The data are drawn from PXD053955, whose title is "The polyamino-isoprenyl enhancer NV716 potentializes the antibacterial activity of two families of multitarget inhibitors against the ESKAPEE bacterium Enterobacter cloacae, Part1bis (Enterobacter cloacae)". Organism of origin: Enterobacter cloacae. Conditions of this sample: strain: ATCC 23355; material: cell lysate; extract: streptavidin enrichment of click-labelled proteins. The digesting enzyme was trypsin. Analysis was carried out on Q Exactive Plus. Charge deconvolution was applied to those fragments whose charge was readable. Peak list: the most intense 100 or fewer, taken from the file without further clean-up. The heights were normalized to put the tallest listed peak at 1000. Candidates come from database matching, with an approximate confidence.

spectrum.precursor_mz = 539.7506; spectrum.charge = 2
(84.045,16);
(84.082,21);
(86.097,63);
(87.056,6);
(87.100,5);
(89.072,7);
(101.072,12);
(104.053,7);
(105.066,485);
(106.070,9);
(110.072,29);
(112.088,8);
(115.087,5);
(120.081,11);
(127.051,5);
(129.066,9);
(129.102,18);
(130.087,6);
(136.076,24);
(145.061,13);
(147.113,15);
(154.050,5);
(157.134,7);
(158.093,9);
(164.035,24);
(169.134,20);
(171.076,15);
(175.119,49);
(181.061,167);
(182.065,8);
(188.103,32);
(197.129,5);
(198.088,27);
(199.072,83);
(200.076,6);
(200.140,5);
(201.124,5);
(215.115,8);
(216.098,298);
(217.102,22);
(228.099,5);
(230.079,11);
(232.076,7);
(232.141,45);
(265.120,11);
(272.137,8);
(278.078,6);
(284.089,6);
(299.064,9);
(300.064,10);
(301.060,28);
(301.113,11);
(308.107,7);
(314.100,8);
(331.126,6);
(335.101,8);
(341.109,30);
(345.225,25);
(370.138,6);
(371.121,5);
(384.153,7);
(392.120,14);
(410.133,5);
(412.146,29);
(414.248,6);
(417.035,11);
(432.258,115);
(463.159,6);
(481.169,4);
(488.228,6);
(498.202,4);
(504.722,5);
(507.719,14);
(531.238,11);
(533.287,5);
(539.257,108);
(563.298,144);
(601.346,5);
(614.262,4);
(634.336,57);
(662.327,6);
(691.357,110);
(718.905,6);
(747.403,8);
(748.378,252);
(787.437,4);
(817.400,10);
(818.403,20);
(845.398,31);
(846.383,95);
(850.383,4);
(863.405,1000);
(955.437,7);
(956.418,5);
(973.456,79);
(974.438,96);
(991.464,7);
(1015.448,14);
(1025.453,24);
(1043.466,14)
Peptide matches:
1) SQN(deam)GGAMSLGR | 99%
PTMs: deamidation on N3 | Molecular formula: C41H71N15O17S | Matched intensity: 67% | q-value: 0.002 | Neutral mass: 1077.487 Da
Identified fragments: imm(Q-NH3) (84.045), imm(L/I) (86.097), imm(L/I)+i (87.100), imm(Q) (101.072), imm(M) (104.053), imm(R-NH3) (112.088), int GA (129.066), y1-NH3 (158.093), y1 (175.119), a2 (188.103), b2-H2O (198.088), b2-NH3 (199.072), b2-NH3+i (200.076), int SL (201.124), y2-NH3 (215.115), b2 (216.098), b2+i (217.102), int N(deam)GG (230.079), y2 (232.141), int QN(deam)G (301.113), b3-NH3 (314.100), b3 (331.126), y3 (345.225), b4-H2O (370.138), b4-NH3 (371.121), y4-H2O (414.248), y4 (432.258), parent-NH3^2 (531.238), y5 (563.298), y6 (634.336), y7 (691.357), y8 (748.378), y9-H2O (845.398), y9-NH3 (846.383), y9 (863.405), y10-H2O (973.456), y10-NH3 (974.438), y10 (991.464)